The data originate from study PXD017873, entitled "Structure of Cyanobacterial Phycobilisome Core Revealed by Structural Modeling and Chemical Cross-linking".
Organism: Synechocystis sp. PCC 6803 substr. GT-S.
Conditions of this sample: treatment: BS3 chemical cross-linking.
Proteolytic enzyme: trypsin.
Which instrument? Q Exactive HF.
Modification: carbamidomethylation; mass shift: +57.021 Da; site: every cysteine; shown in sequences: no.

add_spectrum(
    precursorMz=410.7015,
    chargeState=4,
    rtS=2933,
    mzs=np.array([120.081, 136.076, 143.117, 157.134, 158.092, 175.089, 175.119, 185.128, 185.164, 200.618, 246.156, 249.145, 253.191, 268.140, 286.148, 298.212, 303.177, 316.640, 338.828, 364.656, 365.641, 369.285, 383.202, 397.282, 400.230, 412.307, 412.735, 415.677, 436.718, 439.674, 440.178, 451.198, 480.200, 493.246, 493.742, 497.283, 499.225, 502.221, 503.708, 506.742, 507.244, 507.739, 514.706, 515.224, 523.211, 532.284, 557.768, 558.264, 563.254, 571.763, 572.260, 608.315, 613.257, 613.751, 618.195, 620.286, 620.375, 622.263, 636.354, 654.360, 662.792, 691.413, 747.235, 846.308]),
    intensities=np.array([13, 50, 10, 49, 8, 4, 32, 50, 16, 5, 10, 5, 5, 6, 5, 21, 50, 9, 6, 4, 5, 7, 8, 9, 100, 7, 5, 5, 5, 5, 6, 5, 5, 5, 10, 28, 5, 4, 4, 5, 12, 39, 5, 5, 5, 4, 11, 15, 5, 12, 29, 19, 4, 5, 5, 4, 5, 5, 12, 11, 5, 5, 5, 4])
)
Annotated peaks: 136.08 imm. Y; 157.13 a2; 158.09 y1-17; 175.12 y1; 185.13 b2; 200.62 y4(2+); 246.16 y2; 249.15 y5(2+); 286.15 y3-17; 298.21 b3; 303.18 y3; 316.64 y6-18(2+); 369.29 a4; 383.20 y4-17; 397.28 b4; 400.23 y4; 439.67 y8-17(2+); 440.18 y8-17(2+)+i; 497.28 y5; 503.71 y9-17(2+); 613.26 y11-18(2+); 613.75 y11-17(2+); 622.26 y11(2+); 662.79 y12-18(2+)
ID: IALVYGQMNEPPGAR plus an aluminium ion in place of three protons (+23.958 Da), site not determined
P(correct): 0.90
Alternatives: none close
Source protein: ATP synthase subunit beta (atpD, P26527)
Protein's organism: Synechocystis sp.